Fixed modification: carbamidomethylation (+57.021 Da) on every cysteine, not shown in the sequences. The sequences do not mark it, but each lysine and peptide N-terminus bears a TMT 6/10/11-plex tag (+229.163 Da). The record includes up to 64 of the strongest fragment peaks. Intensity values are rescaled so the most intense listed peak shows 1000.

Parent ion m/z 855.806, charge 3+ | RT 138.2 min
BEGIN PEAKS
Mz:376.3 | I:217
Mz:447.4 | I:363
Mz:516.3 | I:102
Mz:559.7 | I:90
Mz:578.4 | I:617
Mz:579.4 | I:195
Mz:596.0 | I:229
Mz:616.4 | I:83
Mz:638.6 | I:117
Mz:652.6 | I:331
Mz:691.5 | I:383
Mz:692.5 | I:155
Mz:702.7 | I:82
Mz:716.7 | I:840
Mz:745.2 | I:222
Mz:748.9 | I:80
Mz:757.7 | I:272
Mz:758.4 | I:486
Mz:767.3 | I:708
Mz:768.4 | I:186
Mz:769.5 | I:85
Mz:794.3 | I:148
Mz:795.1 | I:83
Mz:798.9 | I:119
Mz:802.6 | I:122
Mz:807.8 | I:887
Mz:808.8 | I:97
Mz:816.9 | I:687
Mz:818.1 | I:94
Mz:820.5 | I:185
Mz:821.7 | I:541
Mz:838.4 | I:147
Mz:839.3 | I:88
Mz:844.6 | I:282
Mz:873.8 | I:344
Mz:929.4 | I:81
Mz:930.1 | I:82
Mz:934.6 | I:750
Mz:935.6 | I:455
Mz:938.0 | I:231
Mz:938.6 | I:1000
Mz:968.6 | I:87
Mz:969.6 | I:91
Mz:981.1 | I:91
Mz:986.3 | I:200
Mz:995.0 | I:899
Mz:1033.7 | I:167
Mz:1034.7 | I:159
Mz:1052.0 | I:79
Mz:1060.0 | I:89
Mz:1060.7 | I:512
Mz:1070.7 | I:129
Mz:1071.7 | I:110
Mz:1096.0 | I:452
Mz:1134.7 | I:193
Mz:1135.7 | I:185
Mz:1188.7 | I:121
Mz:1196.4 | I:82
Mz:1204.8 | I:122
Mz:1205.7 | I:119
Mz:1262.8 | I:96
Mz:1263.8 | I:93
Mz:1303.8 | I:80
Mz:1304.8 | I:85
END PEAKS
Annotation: y1 at 376.3 | y2 at 447.4 | y3 at 578.4 | y4 at 691.5 | y5 at 820.5 | y6 at 934.6 | y7 at 1033.7 | y8 at 1134.7 | y9 at 1262.8 | b6 2+ at 596.0 | b7 at 1303.8 | b7 2+ at 652.6 | b8 2+ at 716.7 | b9 2+ at 767.3 | b10 2+ at 816.9 | b11 2+ at 873.8 | b12 2+ at 938.0 | b13 2+ at 995.0 | b14 2+ at 1060.0 | b15 2+ at 1096.0 | b14-NH3 2+ at 1052.0 | y3 isotope at 579.4 | y4 isotope at 692.5 | y6 isotope at 935.6 | y9 isotope at 1263.8
Assignment: KAEENCLQTVNELMAK
Confidence in the match: confident
Calculated monoisotopic mass: 2564.3911 Da; Bond coverage: 10 of 15; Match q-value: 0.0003; Source protein: Structural maintenance of chromosomes protein 1B (SMC1B, Q8NDV3); Position in protein: 854-869; Species: Homo sapiens; Residues the ladder does not order: K1-C6

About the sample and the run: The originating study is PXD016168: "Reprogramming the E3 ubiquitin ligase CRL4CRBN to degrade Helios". This sample is of Homo sapiens origin. Experimental condition: run type: fraction series; strain: Jurkat; material: cells; health: T-cell acute lymphoblastic leukemia cell line; time: 4 hours; tmt channels: vehicle (DMSO) x3, ALV1 1 µM, ALV2 1 µM; fraction: 13. Protease: trypsin. MS/MS on Orbitrap Fusion Lumos, fragmentation by CID. Fragment m/z values are accurate only to about 0.5.